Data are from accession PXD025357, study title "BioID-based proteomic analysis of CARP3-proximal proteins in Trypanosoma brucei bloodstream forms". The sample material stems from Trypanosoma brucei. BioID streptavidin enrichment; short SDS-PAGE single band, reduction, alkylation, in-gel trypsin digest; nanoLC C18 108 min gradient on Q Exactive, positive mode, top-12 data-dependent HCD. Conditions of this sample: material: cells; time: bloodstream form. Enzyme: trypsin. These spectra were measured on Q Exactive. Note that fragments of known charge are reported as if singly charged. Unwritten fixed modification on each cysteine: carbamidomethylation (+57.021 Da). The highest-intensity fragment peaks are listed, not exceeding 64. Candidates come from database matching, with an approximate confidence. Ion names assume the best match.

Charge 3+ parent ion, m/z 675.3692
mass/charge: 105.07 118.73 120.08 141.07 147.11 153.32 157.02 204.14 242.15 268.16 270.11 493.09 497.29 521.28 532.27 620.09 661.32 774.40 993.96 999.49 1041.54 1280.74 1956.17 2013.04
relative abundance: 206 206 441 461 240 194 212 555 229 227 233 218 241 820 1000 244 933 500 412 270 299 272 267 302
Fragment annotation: {"147.11": "y1", "204.14": "y2", "532.27": "y6", "661.32": "y7", "774.40": "y8", "1041.54": "y11", "521.28": "y11(2+)", "141.07": "b2-18", "270.11": "b3-18", "268.16": "LPG internal"}
Interpretation: GTEIQILDLPGIIEGAAEGK (highly likely)
Molecular formula: C89H150N22O31
Bond coverage: 6 of 19
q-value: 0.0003
From protein: Developmentally regulated GTP-binding protein, putative (Tb09.211.0720, Q38E85)
Taxon: Trypanosoma brucei
Measured neutral mass: 2023.086 Da
Order not shown by the fragments: G1-L9, P10-I12, G15-E18